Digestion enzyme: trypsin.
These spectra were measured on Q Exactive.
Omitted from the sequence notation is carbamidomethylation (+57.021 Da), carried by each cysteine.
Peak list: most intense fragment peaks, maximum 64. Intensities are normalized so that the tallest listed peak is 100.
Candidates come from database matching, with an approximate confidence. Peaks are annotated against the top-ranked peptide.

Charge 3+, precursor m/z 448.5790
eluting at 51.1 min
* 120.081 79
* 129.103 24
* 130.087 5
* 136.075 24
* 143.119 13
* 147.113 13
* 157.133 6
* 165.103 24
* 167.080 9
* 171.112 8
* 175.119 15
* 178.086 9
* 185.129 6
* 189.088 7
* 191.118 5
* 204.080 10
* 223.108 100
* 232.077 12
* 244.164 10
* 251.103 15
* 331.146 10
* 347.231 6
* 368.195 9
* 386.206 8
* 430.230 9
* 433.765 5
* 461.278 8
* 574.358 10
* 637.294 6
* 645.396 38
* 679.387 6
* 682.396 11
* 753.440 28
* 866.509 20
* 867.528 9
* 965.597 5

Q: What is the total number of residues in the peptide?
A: Residue count: 12.

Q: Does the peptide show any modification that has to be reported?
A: No, nothing to report.

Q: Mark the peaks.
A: 147.113 (y_1 +K), 244.164 (y_2 +P), 682.396 (y_6), 753.440 (y_7 +A), 866.509 (y_8 +I), 433.765 (y_8^2), 965.597 (y_9 +V), 129.103 (y_1-18), 130.087 (y_1-17), 331.146 (int(CAV)), 120.081 (imm(F))

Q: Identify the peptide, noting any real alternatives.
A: FCAVIAGRPQPK (near certain, 99%)

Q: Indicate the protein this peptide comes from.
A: Titin (Ttn, A0A8I5ZUN3), residues 2769 to 2780.

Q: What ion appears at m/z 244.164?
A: The peak at m/z 244.164 is assigned to y_2, which represents the last 2 residues (PK), charge 1+.

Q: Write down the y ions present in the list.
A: y1, y2, y6, y7, y8 and y9.

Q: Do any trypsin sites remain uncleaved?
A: Zero.